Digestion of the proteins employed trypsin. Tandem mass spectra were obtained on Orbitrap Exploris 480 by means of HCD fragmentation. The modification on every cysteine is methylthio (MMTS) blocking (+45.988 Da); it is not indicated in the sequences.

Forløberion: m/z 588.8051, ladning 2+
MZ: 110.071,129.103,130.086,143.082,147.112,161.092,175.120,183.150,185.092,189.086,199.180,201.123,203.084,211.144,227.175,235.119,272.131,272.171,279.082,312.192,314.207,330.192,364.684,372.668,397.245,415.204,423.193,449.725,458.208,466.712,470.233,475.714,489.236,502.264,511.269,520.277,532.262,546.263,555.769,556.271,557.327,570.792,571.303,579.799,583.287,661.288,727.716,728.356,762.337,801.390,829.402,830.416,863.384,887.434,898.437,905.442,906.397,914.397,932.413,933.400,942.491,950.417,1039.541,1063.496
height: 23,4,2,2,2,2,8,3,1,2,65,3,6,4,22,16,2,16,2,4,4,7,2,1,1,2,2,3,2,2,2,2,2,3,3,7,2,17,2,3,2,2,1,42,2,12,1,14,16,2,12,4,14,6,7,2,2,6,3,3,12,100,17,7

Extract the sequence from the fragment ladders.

The neutral mass is 1175.596 Da for the 2+ precursor at m/z 588.8051.

Reading the y ions from the C-terminus, with water plus a proton (19.018) as the start:
y1 175.120: +156.102 = R
y2 272.171: +97.051 = P
y4 502.264: +230.093 = a gap that could be E + T, or M + V
y6 728.356: +226.092 = a gap that could be E + P
y7 829.402: +101.046 = T
y8 942.491: +113.089 = L/I
y9 1039.541: +97.050 = P
From the final y ion to the whole peptide (MH+): 137.06 = H

b ladder, starting at 1.007 for a proton, read from the N-terminus:
b2 235.119: +234.112 = a gap that could be A + Y, or F + S, or H + P
b? 905.442: +670.323 = a gap that this step does not resolve
(MH+ - H2O) less the final b ion: 253.15 = a gap that could be P + R

Combined: HPLT[226.092][230.093]PR. These steps give only the mass of each gap. Each L may be isoleucine.

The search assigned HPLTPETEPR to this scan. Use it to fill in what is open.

226.092 = PE (calculated 226.095)
230.093 = TE (calculated 230.090)
Calculated mass 1175.593 Da; observed 1175.596 Da.

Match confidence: 0.99
Matched peaks: y1 +R (175.12), y2 +P (272.17), y4 +TE (502.26), y6 +PE (728.36), y6^2 (364.68), y7 +T (829.40), y7^2 (415.20), y8 +L (942.49), y9 +P (1039.54), y9^2 (520.28), b2 +HP (235.12), b8 (905.44), y9-H2O^2 (511.27), b3-H2O (330.19), b8-H2O (887.43), parent-H2O^2 (579.80), int. PLT (312.19), immonium H (110.07)